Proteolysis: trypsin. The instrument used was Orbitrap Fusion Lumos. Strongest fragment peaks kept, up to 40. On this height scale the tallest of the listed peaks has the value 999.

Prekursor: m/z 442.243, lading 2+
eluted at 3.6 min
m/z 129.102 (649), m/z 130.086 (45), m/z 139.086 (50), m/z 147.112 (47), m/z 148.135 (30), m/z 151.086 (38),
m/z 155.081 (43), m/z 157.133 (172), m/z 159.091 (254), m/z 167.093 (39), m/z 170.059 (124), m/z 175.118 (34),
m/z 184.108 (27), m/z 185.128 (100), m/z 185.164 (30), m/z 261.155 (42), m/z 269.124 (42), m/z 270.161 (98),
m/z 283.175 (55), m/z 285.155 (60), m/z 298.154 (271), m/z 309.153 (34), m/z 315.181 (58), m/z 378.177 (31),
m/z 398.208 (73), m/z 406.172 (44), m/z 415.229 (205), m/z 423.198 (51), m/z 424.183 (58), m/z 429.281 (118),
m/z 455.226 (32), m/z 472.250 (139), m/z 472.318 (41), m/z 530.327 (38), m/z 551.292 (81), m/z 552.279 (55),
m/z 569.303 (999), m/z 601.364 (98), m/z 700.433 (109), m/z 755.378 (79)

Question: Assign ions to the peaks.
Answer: 129.102 [y1-H2O+], 130.086 [y1-NH3+], 147.112 [y1+], 155.081 [internal-PG], 159.091 [W immonium], 261.155 [y2+], 269.124 [internal-PGN], 285.155 [y6++], 298.154 [b2-NH3+], 309.153 [internal-PGPG], 315.181 [b2+], 415.229 [y4+], 423.198 [internal-PGPGN], 455.226 [y5-NH3+], 472.250 [y5+], 552.279 [y6-NH3+], 569.303 [y6+], 755.378 [y7+]

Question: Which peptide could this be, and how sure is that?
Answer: KWPGPGNK
Confidence: very strong

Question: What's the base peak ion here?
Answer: m/z 569.303, ion y6+, the last 6 residues (PGPGNK), charge 1+.

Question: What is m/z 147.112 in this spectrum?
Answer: The signal at m/z 147.112 corresponds to y1+, namely the last residue (K), charge 1+.

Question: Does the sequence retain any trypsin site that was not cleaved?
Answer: The peptide has 1, after K1.